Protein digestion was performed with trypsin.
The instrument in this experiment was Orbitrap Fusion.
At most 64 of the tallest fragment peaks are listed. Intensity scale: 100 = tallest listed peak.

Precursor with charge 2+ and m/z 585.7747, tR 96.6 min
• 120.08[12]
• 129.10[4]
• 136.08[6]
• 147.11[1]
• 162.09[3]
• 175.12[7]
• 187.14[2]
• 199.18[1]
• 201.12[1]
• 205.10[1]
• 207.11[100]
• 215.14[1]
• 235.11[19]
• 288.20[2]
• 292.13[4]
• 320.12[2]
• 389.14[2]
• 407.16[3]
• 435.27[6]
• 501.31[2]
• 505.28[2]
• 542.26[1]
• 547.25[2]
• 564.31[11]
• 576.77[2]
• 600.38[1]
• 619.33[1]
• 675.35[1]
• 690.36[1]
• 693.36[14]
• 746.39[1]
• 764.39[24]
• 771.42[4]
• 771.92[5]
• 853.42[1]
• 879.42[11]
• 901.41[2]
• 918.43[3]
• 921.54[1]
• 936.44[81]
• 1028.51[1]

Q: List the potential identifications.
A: SFGDAEEFIR
Confidence in the match: confident

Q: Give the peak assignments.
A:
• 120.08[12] immonium F
• 129.10[4] unassigned
• 136.08[6] unassigned
• 147.11[1] unassigned
• 162.09[3] unassigned
• 175.12[7] y1
• 187.14[2] unassigned
• 199.18[1] unassigned
• 201.12[1] unassigned
• 205.10[1] int FG
• 207.11[100] a2
• 215.14[1] unassigned
• 235.11[19] b2
• 288.20[2] y2
• 292.13[4] b3
• 320.12[2] int FGD
• 389.14[2] b4-H2O
• 407.16[3] b4
• 435.27[6] y3
• 501.31[2] unassigned
• 505.28[2] unassigned
• 542.26[1] y9^2
• 547.25[2] unassigned
• 564.31[11] y4
• 576.77[2] prec-H2O^2
• 600.38[1] unassigned
• 619.33[1] unassigned
• 675.35[1] unassigned
• 690.36[1] unassigned
• 693.36[14] y5
• 746.39[1] y6-H2O
• 764.39[24] y6
• 771.42[4] unassigned
• 771.92[5] unassigned
• 853.42[1] unassigned
• 879.42[11] y7
• 901.41[2] unassigned
• 918.43[3] y8-H2O
• 921.54[1] unassigned
• 936.44[81] y8
• 1028.51[1] unassigned

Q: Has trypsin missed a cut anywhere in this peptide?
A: Zero.

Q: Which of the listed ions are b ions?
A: b2, b3 and b4.